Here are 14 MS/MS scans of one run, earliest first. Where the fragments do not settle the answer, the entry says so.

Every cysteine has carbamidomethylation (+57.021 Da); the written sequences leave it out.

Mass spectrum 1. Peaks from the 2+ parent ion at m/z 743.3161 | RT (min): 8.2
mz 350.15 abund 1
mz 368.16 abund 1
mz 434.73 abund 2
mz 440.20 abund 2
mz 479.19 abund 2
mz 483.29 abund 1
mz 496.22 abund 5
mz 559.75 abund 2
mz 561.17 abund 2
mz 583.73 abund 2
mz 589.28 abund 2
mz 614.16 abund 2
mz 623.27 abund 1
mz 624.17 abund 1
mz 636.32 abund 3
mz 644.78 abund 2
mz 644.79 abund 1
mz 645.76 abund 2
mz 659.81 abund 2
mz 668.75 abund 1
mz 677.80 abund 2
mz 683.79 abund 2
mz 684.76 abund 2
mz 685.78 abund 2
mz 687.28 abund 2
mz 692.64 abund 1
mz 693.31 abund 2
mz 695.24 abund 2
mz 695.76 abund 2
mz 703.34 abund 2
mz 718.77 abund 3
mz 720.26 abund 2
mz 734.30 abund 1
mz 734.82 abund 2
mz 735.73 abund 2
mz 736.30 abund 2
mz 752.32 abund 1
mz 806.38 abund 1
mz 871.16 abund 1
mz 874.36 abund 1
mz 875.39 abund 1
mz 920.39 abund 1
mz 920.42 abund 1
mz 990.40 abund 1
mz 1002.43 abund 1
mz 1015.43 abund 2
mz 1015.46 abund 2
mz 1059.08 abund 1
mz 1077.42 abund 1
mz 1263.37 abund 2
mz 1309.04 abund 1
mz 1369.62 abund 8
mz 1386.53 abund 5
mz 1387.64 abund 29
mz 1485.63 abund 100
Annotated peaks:
* 734.30 = y6
* 990.40 = y8
* 559.75 = y9++
* 368.16 = b3
* 496.22 = b4
* 752.32 = b6
* 636.32 = y6-H3PO4
* 350.15 = b3-H2O
* 479.19 = b4-NH3
* 1015.43 = b9-H3PO4
* 734.82 = parent-NH3++
* 1485.63 = parent
Top hit: (-17.03)-QQQQQQHGS(+79.97)PTR, probability 0.85 or (-17.03)-QQQQQQHGSPT(+79.97)R, probability 0.05
The site of the modification is ambiguous.
Backbone bonds with an ion: 3 of 11

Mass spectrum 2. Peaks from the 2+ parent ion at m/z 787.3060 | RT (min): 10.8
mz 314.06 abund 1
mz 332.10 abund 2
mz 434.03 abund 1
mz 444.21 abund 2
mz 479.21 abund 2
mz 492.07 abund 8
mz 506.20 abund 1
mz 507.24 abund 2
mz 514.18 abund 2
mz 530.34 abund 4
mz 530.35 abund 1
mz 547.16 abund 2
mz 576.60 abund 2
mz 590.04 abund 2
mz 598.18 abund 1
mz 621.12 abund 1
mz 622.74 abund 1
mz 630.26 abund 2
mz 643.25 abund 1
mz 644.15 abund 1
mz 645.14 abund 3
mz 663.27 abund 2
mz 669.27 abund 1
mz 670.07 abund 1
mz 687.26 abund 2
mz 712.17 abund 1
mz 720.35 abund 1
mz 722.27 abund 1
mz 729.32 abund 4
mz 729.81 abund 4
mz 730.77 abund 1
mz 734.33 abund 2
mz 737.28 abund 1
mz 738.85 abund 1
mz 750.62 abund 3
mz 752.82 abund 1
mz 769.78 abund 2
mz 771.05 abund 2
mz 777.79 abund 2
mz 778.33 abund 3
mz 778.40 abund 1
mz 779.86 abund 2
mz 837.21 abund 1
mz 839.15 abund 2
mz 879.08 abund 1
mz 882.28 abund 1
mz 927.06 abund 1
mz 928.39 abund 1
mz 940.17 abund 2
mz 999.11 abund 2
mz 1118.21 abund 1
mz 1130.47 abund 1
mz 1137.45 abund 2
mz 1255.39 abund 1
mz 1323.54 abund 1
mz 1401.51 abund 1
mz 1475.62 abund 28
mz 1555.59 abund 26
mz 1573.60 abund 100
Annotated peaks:
* 530.34 = y4
* 622.74 = y10++
* 687.26 = y11++
* 514.18 = b5-H3PO4
* 1573.60 = parent
Top hit: EAEDS(+79.97)DSDDNIKR, probability 0.50 or EAEDSDS(+79.97)DDNIKR, probability 0.40
The site of the modification is ambiguous.

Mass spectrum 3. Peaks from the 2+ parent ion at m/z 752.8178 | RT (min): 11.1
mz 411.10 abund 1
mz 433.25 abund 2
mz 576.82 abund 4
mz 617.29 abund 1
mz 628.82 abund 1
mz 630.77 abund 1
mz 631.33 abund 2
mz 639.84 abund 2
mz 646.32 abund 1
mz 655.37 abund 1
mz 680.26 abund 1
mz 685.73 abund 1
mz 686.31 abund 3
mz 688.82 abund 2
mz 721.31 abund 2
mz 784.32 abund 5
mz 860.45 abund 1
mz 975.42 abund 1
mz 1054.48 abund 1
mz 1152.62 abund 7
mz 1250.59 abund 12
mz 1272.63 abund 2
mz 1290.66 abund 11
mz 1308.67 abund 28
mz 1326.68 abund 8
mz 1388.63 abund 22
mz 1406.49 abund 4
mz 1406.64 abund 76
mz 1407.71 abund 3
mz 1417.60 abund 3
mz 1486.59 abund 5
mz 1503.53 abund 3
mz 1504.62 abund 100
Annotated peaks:
* 433.25 = y4
* 784.32 = y7
* 1054.48 = y9
* 1250.59 = y11
* 1417.60 = y12
* 721.31 = b6
* 1152.62 = y11-H3PO4
* 576.82 = y11-H3PO4++
* 617.29 = y11-NH3++
* 630.77 = b12-H3PO4++
Top hit: SS(+79.97)PVNRPSS(+79.97)ATNK, probability 0.50 or SS(+79.97)PVNRPS(+79.97)SATNK, probability 0.30 or S(+79.97)SPVNRPSS(+79.97)ATNK, probability 0.05
The site of the modification is ambiguous.

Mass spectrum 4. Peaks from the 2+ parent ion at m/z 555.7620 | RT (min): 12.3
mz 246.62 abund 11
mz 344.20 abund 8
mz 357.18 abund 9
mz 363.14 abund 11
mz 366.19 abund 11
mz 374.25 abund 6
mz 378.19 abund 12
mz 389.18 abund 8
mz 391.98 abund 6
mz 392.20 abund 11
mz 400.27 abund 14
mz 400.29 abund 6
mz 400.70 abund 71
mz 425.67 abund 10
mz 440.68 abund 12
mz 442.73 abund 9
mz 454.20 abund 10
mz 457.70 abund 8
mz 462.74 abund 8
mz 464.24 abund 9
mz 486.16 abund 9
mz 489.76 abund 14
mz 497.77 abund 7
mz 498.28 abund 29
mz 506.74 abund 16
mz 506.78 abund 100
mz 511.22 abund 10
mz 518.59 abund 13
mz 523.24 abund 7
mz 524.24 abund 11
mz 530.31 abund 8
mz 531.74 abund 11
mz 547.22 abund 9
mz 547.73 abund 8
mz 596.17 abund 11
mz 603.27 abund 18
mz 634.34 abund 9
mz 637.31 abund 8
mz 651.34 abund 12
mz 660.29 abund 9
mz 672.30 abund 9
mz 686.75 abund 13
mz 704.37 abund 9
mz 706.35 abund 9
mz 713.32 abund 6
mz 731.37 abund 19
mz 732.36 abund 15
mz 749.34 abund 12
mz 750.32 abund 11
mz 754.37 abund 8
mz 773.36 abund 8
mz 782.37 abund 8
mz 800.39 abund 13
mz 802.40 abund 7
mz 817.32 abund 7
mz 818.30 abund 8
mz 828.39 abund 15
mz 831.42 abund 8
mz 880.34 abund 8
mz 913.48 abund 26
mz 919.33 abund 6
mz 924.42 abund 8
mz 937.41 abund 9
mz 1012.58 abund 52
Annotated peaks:
* 731.37 = y6
* 366.19 = y6++
* 357.18 = y6-H2O++
* 800.39 = y7-H3PO4
* 880.34 = y7-H2O
* 400.70 = y7-H3PO4++
* 440.68 = y7-H2O++
* 913.48 = y8-H3PO4
* 506.78 = parent-H3PO4++
Top hit: VIS(+79.97)PSEDRK, probability 0.90
Backbone bonds with an ion: 1 of 8

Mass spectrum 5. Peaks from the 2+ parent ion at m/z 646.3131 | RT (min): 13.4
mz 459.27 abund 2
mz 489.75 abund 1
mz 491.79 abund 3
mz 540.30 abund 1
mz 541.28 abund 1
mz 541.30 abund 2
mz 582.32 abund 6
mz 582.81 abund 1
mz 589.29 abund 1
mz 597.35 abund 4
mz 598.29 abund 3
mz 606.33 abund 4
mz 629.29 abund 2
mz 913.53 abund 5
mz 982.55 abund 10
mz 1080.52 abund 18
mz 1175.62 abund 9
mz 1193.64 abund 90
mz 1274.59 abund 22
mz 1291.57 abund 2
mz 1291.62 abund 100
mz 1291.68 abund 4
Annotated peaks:
* 913.53 = y8
* 1080.52 = y9
* 589.29 = y10++
* 597.35 = y5-NH3
* 982.55 = y9-H3PO4
* 540.30 = y10-H3PO4++
* 1291.62 = parent
Top hit: NPS(+79.97)PTTRPVSR, probability 0.85
Backbone bonds with an ion: 3 of 10

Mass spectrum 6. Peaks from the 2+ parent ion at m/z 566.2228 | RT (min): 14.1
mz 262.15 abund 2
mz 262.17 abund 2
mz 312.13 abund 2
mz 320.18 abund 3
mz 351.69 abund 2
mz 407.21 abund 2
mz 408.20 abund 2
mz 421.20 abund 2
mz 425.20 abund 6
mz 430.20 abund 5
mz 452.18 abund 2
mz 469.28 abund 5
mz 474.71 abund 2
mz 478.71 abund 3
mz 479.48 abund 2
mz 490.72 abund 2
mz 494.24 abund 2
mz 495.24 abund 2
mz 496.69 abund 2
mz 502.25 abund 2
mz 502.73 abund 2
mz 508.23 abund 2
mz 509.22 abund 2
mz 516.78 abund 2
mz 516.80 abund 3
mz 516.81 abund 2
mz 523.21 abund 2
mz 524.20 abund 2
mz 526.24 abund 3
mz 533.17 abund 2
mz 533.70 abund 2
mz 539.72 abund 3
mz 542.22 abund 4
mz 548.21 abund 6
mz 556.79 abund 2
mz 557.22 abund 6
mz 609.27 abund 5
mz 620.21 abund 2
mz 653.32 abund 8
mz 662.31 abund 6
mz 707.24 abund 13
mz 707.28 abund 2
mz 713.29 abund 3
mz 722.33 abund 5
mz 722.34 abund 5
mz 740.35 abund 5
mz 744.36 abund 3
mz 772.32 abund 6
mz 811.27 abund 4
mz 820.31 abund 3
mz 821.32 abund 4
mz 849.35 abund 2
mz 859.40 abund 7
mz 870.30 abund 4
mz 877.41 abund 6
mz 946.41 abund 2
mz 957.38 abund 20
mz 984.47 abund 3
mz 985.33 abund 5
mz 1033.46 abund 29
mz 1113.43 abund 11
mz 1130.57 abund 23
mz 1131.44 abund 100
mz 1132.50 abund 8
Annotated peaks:
* 425.20 = y3
* 653.32 = y5
* 820.31 = y6
* 957.38 = y7
* 312.13 = b3
* 707.24 = b6
* 870.30 = b7
* 985.33 = b8
* 523.21 = y4-NH3
* 722.33 = y6-H3PO4
* 859.40 = y7-H3PO4
* 430.20 = y7-H3PO4++
* 494.24 = b5-H3PO4
* 609.27 = b6-H3PO4
* 772.32 = b7-H3PO4
* 557.22 = parent-H2O++
* 1131.44 = parent
* 533.17 = internal HS(+79.97)LD
Top hit: SSHS(+79.97)LDYDK, probability 0.95
Backbone bonds with an ion: 6 of 8

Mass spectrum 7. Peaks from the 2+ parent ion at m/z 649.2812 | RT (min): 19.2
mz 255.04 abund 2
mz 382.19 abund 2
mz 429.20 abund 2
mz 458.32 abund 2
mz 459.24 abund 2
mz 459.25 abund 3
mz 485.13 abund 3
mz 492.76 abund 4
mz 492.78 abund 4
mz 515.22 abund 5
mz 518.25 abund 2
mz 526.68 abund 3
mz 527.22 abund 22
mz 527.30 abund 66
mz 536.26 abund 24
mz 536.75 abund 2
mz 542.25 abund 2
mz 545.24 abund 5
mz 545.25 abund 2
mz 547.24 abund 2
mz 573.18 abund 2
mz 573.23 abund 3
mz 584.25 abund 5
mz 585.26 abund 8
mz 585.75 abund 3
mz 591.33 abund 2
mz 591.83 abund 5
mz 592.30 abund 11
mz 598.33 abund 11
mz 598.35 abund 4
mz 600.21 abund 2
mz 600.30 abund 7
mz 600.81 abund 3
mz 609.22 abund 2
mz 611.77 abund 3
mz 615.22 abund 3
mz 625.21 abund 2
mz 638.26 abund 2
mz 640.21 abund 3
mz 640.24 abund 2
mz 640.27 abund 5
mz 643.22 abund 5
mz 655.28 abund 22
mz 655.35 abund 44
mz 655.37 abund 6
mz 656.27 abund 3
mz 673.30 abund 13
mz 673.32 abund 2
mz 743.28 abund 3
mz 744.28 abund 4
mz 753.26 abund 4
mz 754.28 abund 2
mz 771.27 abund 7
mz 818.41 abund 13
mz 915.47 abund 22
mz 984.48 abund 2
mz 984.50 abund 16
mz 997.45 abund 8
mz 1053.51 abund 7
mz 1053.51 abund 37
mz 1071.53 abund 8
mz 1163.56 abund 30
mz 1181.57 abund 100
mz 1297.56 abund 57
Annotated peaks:
* 527.30 = y5
* 598.33 = y6
* 655.35 = y7
* 818.41 = y8
* 915.47 = y9
* 585.26 = y11++
* 643.22 = b6
* 771.27 = b8
* 984.48 = y10-H3PO4
* 1071.53 = y11-H3PO4
* 536.26 = y11-H3PO4++
* 611.77 = y12-H2O++
* 545.24 = b6-H3PO4
* 625.21 = b6-H2O
* 673.30 = b8-H3PO4
* 753.26 = b8-H2O
* 615.22 = a6
* 743.28 = a8
* 600.30 = parent-H3PO4++
* 640.27 = parent-H2O++
* 1297.56 = parent
Top hit: GASS(+79.97)PYGAPGTPR, probability 0.90 or GAS(+79.97)SPYGAPGTPR, probability 0.05
The site of the modification is ambiguous.
Backbone bonds with an ion: 6 of 12

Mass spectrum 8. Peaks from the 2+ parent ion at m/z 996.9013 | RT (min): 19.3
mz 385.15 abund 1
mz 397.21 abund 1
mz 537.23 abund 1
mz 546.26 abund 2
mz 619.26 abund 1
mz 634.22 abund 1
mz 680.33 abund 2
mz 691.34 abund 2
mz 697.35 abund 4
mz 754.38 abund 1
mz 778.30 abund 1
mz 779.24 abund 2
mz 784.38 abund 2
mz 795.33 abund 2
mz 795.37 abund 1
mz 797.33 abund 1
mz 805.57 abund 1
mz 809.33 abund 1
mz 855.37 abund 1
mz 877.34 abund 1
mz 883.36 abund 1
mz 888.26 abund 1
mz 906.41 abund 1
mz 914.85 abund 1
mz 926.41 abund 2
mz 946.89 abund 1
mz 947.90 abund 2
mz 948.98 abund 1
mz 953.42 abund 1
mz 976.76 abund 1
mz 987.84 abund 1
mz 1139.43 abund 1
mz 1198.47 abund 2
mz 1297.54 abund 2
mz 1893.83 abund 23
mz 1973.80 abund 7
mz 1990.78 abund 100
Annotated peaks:
* 546.26 = y4
* 1198.47 = y11
* 1297.54 = y12
* 795.33 = b7
* 697.35 = b7-H3PO4
* 778.30 = b7-NH3
* 784.38 = b8-H3PO4
* 947.90 = parent-H3PO4++
Top hit: ASNET(+79.97)LVSCSSSGSDQQR, probability 0.40 or AS(+79.97)NETLVSCSSSGSDQQR, probability 0.20
The site of the modification is ambiguous.

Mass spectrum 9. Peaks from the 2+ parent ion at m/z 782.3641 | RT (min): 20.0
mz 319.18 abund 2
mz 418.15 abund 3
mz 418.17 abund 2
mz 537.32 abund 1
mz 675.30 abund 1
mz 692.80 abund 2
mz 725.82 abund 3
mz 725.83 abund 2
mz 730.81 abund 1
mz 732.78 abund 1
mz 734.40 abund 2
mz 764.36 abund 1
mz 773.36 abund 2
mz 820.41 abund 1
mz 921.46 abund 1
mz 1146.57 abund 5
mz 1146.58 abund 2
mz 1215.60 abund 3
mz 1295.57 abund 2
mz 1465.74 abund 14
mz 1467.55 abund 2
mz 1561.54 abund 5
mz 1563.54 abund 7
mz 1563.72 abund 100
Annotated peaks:
* 319.18 = y3
* 820.41 = y8
* 921.46 = y9
* 1146.57 = y12
* 725.82 = y14++
* 418.15 = b3
* 1215.60 = y13-H3PO4
* 1295.57 = y13-H2O
* 773.36 = parent-H2O++
* 1563.72 = parent
Top hit: LHS(+79.97)PGATSTAELGSR, probability 0.90
Backbone bonds with an ion: 5 of 14

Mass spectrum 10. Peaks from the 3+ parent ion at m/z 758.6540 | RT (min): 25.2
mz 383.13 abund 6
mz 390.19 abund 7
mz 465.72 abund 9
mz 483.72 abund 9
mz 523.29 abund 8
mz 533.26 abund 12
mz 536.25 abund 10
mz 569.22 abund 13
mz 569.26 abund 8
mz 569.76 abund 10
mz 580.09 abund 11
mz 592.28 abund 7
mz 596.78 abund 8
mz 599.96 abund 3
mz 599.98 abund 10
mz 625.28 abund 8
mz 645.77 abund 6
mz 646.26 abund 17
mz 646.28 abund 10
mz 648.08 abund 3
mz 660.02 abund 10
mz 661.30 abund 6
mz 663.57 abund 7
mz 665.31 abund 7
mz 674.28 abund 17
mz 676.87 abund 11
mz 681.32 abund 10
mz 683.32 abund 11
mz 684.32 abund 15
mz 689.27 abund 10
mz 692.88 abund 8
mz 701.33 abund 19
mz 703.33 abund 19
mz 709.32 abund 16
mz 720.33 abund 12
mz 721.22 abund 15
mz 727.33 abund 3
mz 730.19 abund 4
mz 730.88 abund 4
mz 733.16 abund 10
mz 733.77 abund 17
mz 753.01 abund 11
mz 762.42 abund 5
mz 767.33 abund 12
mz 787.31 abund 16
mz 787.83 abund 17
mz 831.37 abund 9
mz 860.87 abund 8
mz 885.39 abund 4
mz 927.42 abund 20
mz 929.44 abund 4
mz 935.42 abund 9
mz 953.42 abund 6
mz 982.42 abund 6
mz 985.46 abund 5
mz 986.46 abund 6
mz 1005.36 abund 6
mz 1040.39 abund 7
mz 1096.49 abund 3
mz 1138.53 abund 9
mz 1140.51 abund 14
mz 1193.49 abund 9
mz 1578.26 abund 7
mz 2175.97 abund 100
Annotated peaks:
* 645.77 = y13++
* 674.28 = y14++
* 787.31 = y16++
* 701.33 = b6
* 927.42 = b8
* 1138.53 = b11
* 569.76 = b11++
* 596.78 = y13-H3PO4++
* 625.28 = y14-H3PO4++
* 536.25 = b5-H2O
* 683.32 = b6-H2O
* 483.72 = b9-H2O++
* 681.32 = b14-H3PO4++
* 767.33 = b16-H3PO4++
Top hit: LEHSSFPEGPGPGS(+79.97)GDEANGPR, probability 0.90
Backbone bonds with an ion: 4 of 21

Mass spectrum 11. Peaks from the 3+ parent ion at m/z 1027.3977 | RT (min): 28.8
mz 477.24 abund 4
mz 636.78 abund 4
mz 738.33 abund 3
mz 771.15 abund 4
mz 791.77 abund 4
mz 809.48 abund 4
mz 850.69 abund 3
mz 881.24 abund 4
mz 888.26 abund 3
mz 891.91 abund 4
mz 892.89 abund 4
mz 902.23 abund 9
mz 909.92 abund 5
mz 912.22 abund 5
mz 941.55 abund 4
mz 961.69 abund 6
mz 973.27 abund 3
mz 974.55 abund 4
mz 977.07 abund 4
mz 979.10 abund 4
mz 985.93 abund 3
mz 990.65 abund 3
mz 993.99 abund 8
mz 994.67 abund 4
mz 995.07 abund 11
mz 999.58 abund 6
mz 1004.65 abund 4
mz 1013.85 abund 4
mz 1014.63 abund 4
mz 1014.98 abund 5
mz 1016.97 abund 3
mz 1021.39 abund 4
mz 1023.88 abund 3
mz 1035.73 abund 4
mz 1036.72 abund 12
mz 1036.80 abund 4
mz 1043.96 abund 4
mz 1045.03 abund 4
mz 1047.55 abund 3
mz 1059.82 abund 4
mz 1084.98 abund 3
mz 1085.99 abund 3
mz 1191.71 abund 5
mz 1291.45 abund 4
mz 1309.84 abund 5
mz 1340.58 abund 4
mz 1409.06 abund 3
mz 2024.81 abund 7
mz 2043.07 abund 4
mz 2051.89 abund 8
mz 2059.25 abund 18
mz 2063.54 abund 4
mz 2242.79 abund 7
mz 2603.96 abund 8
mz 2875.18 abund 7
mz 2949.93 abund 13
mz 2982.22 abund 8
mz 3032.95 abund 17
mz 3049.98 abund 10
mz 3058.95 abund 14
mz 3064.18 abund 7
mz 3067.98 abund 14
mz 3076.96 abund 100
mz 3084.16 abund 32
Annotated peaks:
* 2603.96 = y22
* 477.24 = b4
* 1291.45 = b21++
* 1021.39 = parent-H2O+++
Top hit: VVDYSQFQESDDADEDY(+79.97)GRDS(+79.97)GPPTK, probability 0.15 or VVDYSQFQES(+79.97)DDADEDY(+79.97)GRDSGPPTK, probability 0.10 or VVDYS(+79.97)QFQESDDADEDYGRDS(+79.97)GPPTK, probability 0.05 or VVDYS(+79.97)QFQESDDADEDY(+79.97)GRDSGPPTK, probability 0.05
The site of the modification is ambiguous.

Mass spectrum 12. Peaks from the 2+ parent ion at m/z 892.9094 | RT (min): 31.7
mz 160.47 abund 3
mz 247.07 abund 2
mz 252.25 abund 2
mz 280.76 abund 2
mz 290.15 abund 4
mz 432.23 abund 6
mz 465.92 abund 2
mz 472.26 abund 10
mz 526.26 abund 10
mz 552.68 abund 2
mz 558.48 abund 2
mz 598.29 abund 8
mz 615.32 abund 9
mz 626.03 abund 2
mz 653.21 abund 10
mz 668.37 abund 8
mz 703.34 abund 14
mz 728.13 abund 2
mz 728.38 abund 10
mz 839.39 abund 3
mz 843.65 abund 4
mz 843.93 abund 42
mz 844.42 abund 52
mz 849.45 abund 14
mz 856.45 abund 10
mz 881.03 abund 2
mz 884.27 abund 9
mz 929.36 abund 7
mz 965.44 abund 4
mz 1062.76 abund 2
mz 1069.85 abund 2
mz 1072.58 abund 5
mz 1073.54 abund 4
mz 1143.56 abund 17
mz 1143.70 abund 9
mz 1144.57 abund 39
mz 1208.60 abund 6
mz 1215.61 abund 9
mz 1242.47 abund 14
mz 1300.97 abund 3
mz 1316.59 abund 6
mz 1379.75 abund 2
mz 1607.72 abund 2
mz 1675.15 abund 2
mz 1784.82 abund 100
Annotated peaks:
* 668.37 = y6
* 856.45 = y8
* 1143.56 = y11
* 929.36 = b8
* 615.32 = b6-H3PO4
* 1215.61 = b12-H3PO4
* 843.93 = parent-H3PO4++
* 1784.82 = parent
Top hit: YS(+79.97)PTLASETSPVPEAR, probability 0.70 or YSPT(+79.97)LASETSPVPEAR, probability 0.20
The site of the modification is ambiguous.

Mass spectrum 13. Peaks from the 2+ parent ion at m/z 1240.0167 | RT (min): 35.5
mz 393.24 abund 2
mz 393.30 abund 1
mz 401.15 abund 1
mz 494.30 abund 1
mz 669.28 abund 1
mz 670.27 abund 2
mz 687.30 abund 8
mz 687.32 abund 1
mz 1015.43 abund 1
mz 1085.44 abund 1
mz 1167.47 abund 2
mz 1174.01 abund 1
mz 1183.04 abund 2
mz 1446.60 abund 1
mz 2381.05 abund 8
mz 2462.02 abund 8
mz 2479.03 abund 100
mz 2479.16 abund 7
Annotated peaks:
* 393.24 = y3
* 494.30 = y4
* 687.30 = b6
* 1015.43 = b9
* 1446.60 = y13-H2O
* 669.28 = b6-H2O
* 670.27 = b6-NH3
* 2479.03 = parent
Top hit: VEQNSEPCAGSSSES(+79.97)DLQTVFK, probability 0.15 or VEQNSEPCAGS(+79.97)SSESDLQTVFK, probability 0.15 or VEQNSEPCAGSSS(+79.97)ESDLQTVFK, probability 0.15 or VEQNSEPCAGSS(+79.97)SESDLQTVFK, probability 0.15
The site of the modification is ambiguous.

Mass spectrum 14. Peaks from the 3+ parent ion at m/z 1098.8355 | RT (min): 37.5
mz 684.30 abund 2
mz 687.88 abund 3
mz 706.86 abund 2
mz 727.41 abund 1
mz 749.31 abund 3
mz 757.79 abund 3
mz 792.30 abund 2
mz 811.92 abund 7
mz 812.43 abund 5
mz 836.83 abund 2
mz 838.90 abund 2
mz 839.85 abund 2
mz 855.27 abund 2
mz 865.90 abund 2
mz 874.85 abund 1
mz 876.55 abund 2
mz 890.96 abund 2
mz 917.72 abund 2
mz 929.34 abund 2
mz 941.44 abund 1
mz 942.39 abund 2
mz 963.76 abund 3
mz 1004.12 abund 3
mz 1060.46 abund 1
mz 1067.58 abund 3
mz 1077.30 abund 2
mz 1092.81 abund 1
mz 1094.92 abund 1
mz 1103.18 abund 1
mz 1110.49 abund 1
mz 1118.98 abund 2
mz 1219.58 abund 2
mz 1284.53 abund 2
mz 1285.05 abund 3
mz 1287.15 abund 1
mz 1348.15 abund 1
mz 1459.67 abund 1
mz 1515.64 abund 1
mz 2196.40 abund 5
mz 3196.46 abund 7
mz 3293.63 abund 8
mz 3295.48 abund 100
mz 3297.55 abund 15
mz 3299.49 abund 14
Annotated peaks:
* 727.41 = y6
* 706.86 = y13++
* 811.92 = y15++
* 890.96 = y17++
* 855.27 = b8
* 757.79 = b14++
* 836.83 = b16++
* 1118.98 = b22++
* 1284.53 = b25++
* 1348.15 = y26-H3PO4++
* 792.30 = b15-H2O++
* 941.44 = b19-H3PO4++
* 1092.81 = parent-H2O+++
Top hit: VDGETAS(+79.97)DSESRAESAPLPVSADDTPEVLNR, probability 0.60 or VDGETASDS(+79.97)ESRAESAPLPVSADDTPEVLNR, probability 0.10 or VDGET(+79.97)ASDSESRAESAPLPVSADDTPEVLNR, probability 0.10 or VDGETASDSES(+79.97)RAESAPLPVSADDTPEVLNR, probability 0.10
The site of the modification is ambiguous.

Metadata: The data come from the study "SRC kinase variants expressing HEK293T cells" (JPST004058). The sample was obtained from Homo sapiens. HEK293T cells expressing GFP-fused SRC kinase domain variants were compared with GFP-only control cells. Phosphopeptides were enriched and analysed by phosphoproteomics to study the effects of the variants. Digested with trypsin.